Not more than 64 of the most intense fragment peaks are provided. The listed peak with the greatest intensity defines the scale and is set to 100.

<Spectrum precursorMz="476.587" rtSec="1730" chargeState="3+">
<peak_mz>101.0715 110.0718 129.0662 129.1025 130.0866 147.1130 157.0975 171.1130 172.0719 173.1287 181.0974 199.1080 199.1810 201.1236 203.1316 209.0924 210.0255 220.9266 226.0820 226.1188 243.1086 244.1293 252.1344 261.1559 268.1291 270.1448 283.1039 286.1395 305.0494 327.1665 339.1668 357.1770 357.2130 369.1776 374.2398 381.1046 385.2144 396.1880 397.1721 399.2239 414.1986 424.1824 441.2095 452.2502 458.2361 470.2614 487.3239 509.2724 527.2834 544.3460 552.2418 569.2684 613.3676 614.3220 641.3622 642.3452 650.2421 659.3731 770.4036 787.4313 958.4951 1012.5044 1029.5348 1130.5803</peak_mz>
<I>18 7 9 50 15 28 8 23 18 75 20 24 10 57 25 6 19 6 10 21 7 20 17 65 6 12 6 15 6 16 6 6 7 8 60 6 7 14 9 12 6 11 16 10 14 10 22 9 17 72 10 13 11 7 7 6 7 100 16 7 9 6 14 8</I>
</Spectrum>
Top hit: ISPTAGNQN[+0.9840]GLLNK (0.99)
Elemental formula: C60H102N18O22; Theoretical neutral mass: 1426.7416 Da; Explained intensity: 80%; Protein match: Autism susceptibility gene 2 protein (AUTS2, Q8WXX7); Residues: 1197-1210; Observed mass: 1426.739 Da
Fragment matches:
y(1): 147.1130
y(2): 261.1559
y(3): 374.2398
y(4): 487.3239
y(5): 544.3460
y(6): 659.3731
y(7): 787.4313
y(9): 958.4951
y(10): 1029.5348
y(11): 1130.5803
y(12)^2: 614.3220
b(2): 201.1236
b(4): 399.2239
b(5): 470.2614
b(6): 527.2834
y(1)-H2O: 129.1025
y(1)-NH3: 130.0866
y(2)-NH3: 244.1293
y(3)-NH3: 357.2130
y(6)-NH3: 642.3452
y(7)-NH3: 770.4036
y(10)-NH3: 1012.5044
b(5)-H2O: 452.2502
b(6)-H2O: 509.2724
a(2): 173.1287
internal AG: 129.0662
internal GL: 171.1130
internal GN: 172.0719
internal PT-H2O: 181.0974
internal PT: 199.1080
internal NQ: 243.1086
internal PTA-H2O: 252.1344
internal SPT-H2O: 268.1291
internal PTA: 270.1448
internal SPT: 286.1395
internal PTAG: 327.1665
internal SPTA: 357.1770
internal QN[+0.9840]GL: 414.1986
internal PTAGN: 441.2095
internal PTAGNQ: 569.2684
imm. Q: 101.0715

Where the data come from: The sample comes from Homo sapiens. Sample details: strain: U2OS; material: cells; method: Q Exactive HF. Proteins were subjected to digestion with trypsin. How were the ions fragmented? By HCD.